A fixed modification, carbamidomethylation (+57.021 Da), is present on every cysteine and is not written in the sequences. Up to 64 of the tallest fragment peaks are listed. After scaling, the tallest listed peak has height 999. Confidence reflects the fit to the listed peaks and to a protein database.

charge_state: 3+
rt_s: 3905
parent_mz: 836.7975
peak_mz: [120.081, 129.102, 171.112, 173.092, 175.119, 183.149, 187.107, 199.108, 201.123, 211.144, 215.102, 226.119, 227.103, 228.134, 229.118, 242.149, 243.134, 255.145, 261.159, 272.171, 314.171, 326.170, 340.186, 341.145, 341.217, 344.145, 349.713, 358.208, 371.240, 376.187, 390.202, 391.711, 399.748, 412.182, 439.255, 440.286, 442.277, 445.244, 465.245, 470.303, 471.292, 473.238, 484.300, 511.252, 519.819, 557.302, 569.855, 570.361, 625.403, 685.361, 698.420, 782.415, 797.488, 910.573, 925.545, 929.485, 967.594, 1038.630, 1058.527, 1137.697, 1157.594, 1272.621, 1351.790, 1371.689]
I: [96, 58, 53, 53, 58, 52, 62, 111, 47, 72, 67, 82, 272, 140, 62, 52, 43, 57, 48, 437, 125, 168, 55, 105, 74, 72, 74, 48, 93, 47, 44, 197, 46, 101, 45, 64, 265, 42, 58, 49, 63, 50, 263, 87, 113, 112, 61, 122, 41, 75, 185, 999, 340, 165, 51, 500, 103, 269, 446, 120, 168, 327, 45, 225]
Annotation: 120.081: F immonium, 171.112: int(IG), 173.092: b2, 175.119: y1, 187.107: int(VD-CO), 201.123: int(VE-CO), 215.102: int(VD), 226.119: int(PQ), 228.134: int(VQ), 229.118: int(VE), 242.149: int(IGA), 255.145: y2-NH3, 272.171: y2, 314.171: int(VVD), 341.145: int(PQD), 341.217: int(IVQ), 344.145: int(DVE), 349.713: b7 2+, 358.208: b4, 371.240: y3, 376.187: int(VEF), 391.711: y7 2+, 412.182: int(PQDA), 440.286: int(IVQV), 442.277: y4, 465.245: y8 2+, 471.292: b5, 473.238: int(VEFP), 484.300: b10 2+, 511.252: int(PQDAV), 519.819: b11 2+, 557.302: y5, 570.361: b6, 685.361: y6, 698.420: b7, 782.415: y7, 797.488: b8, 910.573: b9, 929.485: y8, 967.594: b10, 1038.630: b11, 1058.527: y9, 1137.697: b12, 1157.594: y10, 1272.621: y11, 1351.790: b14, 1371.689: y12
Peptide call: ATGKIVQVIGAVVDVEFPQDAVPR (confidence 99%)
Precursor error: -1.6 ppm
Bonds covered: 21 of 23
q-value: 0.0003
Residues whose order the peaks leave open: A1-T2, G3-K4

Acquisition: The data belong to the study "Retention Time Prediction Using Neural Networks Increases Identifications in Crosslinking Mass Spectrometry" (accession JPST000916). Taxonomy: Escherichia coli. Experimental condition: material: Fanconi anaemia monoubiquitin ligase complex; extract: SCX fractionation; fraction: SCX 25 to 28. Digest: trypsin. The spectra were recorded on Q Exactive.